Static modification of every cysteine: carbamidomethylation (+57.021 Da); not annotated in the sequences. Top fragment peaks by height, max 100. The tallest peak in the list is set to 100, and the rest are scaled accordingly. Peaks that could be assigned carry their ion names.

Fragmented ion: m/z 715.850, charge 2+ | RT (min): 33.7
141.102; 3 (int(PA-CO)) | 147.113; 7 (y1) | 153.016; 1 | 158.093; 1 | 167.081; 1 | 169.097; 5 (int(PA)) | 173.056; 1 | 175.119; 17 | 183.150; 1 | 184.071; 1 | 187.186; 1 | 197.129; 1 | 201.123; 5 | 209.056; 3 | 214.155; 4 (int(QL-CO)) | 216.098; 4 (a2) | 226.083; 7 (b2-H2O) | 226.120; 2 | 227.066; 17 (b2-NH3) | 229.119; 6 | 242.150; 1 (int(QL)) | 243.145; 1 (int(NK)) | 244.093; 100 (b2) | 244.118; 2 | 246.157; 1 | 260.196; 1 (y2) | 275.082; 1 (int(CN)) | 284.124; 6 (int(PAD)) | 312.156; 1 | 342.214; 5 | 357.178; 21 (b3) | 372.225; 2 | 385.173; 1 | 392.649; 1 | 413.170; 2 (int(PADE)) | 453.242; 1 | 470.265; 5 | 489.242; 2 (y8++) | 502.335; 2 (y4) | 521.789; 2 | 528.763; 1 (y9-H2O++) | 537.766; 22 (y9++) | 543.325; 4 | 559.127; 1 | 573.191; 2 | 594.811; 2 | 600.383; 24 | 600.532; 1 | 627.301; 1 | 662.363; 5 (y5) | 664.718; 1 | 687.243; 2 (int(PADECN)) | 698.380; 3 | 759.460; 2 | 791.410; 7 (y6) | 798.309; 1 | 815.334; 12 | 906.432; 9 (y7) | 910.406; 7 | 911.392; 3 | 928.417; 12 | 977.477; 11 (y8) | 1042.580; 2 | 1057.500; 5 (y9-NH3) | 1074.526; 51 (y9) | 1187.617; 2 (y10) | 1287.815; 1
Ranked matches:
#1 DQLPADECNKLK	0.99
PTMs: only the fixed ones
Elemental formula: C59H99N17O22S
Calculated monoisotopic mass: 1429.6871 Da
Bonds covered: 9 of 11
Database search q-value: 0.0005
Observed mass: 1429.685 Da
Residues the ladder does not order: D1-Q2, N9-K10

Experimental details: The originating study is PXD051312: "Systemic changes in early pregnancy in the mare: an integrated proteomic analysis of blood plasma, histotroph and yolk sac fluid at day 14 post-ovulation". Derived from Equus caballus. The digesting enzyme was trypsin. The method of fragmentation was HCD.